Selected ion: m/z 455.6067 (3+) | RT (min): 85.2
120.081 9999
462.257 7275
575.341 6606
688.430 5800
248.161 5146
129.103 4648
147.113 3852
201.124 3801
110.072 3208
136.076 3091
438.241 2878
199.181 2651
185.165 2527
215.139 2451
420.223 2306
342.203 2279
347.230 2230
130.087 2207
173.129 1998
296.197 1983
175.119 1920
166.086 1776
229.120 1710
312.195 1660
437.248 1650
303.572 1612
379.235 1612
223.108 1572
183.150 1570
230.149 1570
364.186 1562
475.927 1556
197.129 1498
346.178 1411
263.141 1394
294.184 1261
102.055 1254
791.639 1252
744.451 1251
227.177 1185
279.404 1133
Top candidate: LTVYTVLIDVTK (99%)
Chemical formula: C64H109N13O19
Mass error: +1.5 ppm
Intensity explained: 61%
Protein: Acid ceramidase (ASAH1, Q17QB3)
Position in protein: 367-378
Observed mass: 1363.798 Da
Stretches of unproven order: L1-T2, V3-V6
Peak identities:
y(1)-H2O 129.103
y(1)-NH3 130.087
Imm-Y 136.076
y(1) 147.113
int TV-CO 173.129
b(2)-H2O 197.129
int LI-CO 199.181
int TV 201.124
b(2) 215.139
int LI 227.177
int ID 229.120
y(2)-H2O 230.149
y(2) 248.161
int VY 263.141
b(3)-H2O 296.197
int LID 342.203
int TVY-H2O 346.178
y(3) 347.230
int TVY 364.186
y(4) 462.257
y(5) 575.341
y(6) 688.430

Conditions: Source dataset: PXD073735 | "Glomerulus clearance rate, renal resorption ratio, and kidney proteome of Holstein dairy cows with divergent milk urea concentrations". The sample originates from Bos taurus. Experimental condition: strain: German Holstein; material: kidney cortex and medulla; medium: total mixed ration, 15% crude protein. Proteins were cut into peptides with trypsin. The instrument in this experiment was Q Exactive HF.